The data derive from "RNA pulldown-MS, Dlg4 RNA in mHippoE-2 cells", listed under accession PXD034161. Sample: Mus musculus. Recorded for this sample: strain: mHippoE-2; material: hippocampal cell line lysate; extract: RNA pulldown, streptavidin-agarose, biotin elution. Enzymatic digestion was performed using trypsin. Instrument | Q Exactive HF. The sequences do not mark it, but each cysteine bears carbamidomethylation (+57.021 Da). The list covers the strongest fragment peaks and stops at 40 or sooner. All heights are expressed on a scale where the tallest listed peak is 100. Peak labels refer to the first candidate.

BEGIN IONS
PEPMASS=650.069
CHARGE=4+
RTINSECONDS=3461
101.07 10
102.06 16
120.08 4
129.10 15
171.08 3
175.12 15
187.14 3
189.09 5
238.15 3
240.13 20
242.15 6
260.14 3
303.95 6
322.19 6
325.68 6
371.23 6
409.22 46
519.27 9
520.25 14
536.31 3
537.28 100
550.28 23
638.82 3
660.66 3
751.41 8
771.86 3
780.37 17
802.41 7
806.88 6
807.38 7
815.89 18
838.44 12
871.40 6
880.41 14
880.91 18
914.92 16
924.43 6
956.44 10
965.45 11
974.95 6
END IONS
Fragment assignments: {"y1 +R": 175.12, "y2 +F": 322.19, "y3 +S": 409.22, "y4 +Q": 537.28, "y5^2+ +L": 325.68, "y6 +T": 751.41, "y7 +S": 838.44, "b3 +EKL": 371.23, "b12^2+": 780.37, "b13^2+ +A": 815.89, "b14^2+ +E": 880.41, "y4-H2O": 519.27, "y4-NH3": 520.25, "y4-H2O^2+": 260.14, "b2-H2O": 240.13, "b12-NH3^2+": 771.86, "b13-H2O^2+": 806.88, "b13-NH3^2+": 807.38, "b14-H2O^2+": 871.40, "b15-H2O^2+": 914.92, "b16-H2O^2+": 965.45, "a1": 102.06, "int ST-H2O": 171.08, "int ST": 189.09, "int LQ": 242.15, "Q immonium": 101.07, "F immonium": 120.08, "b14^2+ isotope": 880.91}
Assignment: EKLQEEM[Oxidation]LQREEAESTLQSFR
Certainty: secure
Modified residues: oxidation on M7; Formula: C108H177N31O41S; Matched intensity: 82%; Cleavages seen: 10 of 20; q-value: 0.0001; Source protein: Vimentin (Vim, P20152); Protein positions: 187-207; Precursor neutral mass: 2596.247 Da; Residues the ladder does not order: E1-L3, Q4-E12